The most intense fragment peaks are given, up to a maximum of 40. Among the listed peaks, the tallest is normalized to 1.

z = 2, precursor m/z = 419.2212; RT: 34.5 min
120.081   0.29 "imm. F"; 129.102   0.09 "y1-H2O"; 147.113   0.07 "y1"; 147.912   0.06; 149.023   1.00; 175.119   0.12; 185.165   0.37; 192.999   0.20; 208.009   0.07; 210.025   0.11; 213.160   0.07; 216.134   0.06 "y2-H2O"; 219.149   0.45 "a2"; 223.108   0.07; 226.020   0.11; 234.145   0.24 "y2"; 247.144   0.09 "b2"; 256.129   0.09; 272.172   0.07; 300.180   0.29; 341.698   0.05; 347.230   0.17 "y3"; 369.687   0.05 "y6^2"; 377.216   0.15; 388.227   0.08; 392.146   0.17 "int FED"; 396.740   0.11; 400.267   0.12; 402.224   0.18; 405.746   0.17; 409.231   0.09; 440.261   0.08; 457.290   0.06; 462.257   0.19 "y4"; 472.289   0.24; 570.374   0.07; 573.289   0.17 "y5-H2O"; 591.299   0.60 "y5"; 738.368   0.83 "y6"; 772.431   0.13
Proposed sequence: VFEDLSK
Conf.: 99%
PTMs: none; Formula: C38H60N8O13; Matched intensity: 45%; Cleavages seen: 6 of 6; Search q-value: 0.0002; Protein match: Large ribosomal subunit protein bL17 (rplQ, Q3ZZP5); Position in protein: 79-85; Measured neutral mass: 836.428 Da

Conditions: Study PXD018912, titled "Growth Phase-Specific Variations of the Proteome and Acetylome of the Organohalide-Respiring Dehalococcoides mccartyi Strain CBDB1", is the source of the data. The sample was taken from Dehalococcoides mccartyi CBDB1. The sample: strain: CBDB1; material: cells; medium: carbonate-buffered synthetic medium with acetate, hydrogen and 1,2,3-trichlorobenzene. Protease for the digest: trypsin.